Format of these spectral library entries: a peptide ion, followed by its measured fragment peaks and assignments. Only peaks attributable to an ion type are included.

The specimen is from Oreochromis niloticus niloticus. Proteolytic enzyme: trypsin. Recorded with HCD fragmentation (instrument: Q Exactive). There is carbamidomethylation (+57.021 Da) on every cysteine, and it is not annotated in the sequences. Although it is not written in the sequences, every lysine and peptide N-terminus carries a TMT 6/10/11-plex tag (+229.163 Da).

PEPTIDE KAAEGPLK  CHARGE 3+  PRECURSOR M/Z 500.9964
- 155.082  7 <int. GP>
- 230.171  100 <tag ion>
- 293.710  8 <y3(2+)>
- 294.218  21 <b1(2+)>
- 329.736  28 <b2(2+)>
- 365.255  36 <b3(2+)>
- 376.276  61 <y1>
- 429.777  63 <b4(2+)>
- 458.288  45 <b5(2+)>
- 489.361  13 <y2>
- 494.993  13 <precursor-H2O(3+)>
- 506.814  14 <b6(2+)>
- 563.356  13 <b7(2+)>
- 586.414  25 <y3>
- 587.426  15 <b1>
- 643.436  57 <y4>
- 658.470  5 <b2>
- 729.504  7 <b3>
- 754.470  5 <y5-H2O>
- 772.478  17 <y5>
- 830.551  4 <a4>
- 843.516  13 <y6>
- 858.547  14 <b4>
- 914.552  19 <y7>
- 915.562  21 <b5>
Estimated confidence: 99%

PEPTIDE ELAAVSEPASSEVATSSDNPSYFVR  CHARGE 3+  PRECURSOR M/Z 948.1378
- 102.056  43 <imm(E)>
- 120.081  8 <imm(F)>
- 136.076  7 <imm(Y)>
- 175.119  60 <y1>
- 230.170  62 <tag ion>
- 238.119  18 <int. PAS-H2O>
- 256.130  25 <int. PAS>
- 274.187  8 <y2>
- 421.258  20 <y3>
- 472.205  10 <int. PASSE>
- 543.336  26 <b3>
- 614.372  51 <b4>
- 713.443  50 <b5>
- 751.386  8 <y6-NH3>
- 768.402  36 <y6>
- 782.457  10 <b6-H2O>
- 800.475  23 <b6>
- 882.455  44 <y7>
- 911.504  34 <b7-H2O>
- 929.516  100 <b7>
- 1084.504  9 <y9>
- 1171.539  22 <y10>
- 1272.584  27 <y11>
- 1343.617  36 <y12>
Estimated confidence: 99%

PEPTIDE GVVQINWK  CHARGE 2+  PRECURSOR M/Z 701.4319
- 159.092  7 <imm(W)>
- 228.133  2 <int. VQ>
- 230.170  100 <tag ion>
- 259.197  4 <a1>
- 287.191  35 <b1>
- 358.265  38 <a2>
- 376.275  52 <y1>
- 386.260  61 <b2>
- 457.333  10 <a3>
- 485.328  38 <b3>
- 545.328  2 <y2-NH3>
- 562.355  27 <y2>
- 585.391  4 <a4>
- 613.387  56 <b4>
- 676.398  31 <y3>
- 692.921  13 <precursor-NH3(2+)>
- 698.472  3 <a5>
- 726.471  22 <b5>
- 789.479  18 <y4>
- 812.521  3 <a6>
- 840.513  18 <b6>
- 900.514  4 <y5-NH3>
- 917.538  16 <y5>
- 998.595  3 <a7>
- 1016.604  17 <y6>
- 1026.589  7 <b7>
- 1115.673  2 <y7>
Estimated confidence: 99%

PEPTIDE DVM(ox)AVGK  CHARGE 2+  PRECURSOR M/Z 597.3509
- 230.170  48 <tag ion>
- 317.202  4 <a1>
- 345.197  26 <b1>
- 376.275  11 <y1>
- 416.270  24 <a2>
- 433.297  12 <y2>
- 444.265  11 <b2>
- 527.303  5 <b3-CH4SO>
- 532.365  5 <y3>
- 565.352  100 <precursor-CH4SO(2+)>
- 588.345  3 <precursor-H2O(2+)>
- 591.299  1 <b3>
- 603.402  6 <y4>
- 662.336  1 <b4>
- 686.439  8 <y5-CH4SO>
- 697.408  5 <b5-CH4SO>
- 754.430  1 <b6-CH4SO>
- 785.508  5 <y6-CH4SO>
Estimated confidence: 99%